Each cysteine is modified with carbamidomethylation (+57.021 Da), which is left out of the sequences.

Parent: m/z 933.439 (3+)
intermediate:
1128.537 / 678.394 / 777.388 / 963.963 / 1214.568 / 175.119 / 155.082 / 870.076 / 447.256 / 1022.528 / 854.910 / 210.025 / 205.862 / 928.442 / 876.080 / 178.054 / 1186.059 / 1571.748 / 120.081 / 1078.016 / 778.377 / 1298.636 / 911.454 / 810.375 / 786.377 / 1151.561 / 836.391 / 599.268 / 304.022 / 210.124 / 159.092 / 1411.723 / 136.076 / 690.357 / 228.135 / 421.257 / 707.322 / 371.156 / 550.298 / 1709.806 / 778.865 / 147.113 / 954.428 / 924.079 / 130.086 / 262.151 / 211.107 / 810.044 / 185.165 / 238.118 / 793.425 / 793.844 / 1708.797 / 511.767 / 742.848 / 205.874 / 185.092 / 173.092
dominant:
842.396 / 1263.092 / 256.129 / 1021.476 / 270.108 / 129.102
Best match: ATTPGDTLDAFHCLFETQDKEFVR [confident]
PTMs: only the fixed ones; Formula: C123H184N32O41S; Calculated monoisotopic mass: 2797.3017 Da; Taxon: Homo sapiens; Termini: one end was not made by the enzyme
Annotated peaks: 120.081 [immonium F] | 155.082 [b2-H2O+] | 173.092 [b2+] | 175.119 [y1+] | 256.129 [b3-H2O+] | 270.108 [internal PGD] | 371.156 [internal TPGD] | 421.257 [y3+] | 511.767 [y8++] | 550.298 [y4+] | 599.268 [internal PGDTLD] | 678.394 [y5+] | 786.377 [y12++] | 793.425 [y6+] | 842.396 [y21+++] | 854.910 [y13++] | 876.080 [y22+++] | 928.442 [y14++] | 963.963 [y15++] | 1021.476 [y16++] | 1022.528 [y8+] | 1078.016 [y17++] | 1128.537 [y18++] | 1151.561 [y9+] | 1186.059 [y19++] | 1214.568 [y20++] | 1298.636 [y10+] | 1411.723 [y11+] | 1571.748 [y12+] | 1708.797 [y13+] | 1709.806 [y13+ iso1]

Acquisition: The sample was prepared from Homo sapiens. The sample: material: oocyte (single cell); time: metaphase II; treatment: in vivo maturation. The peptides come from proteins digested with trypsin. The spectra come from Q Exactive HF, and fragmentation was by HCD.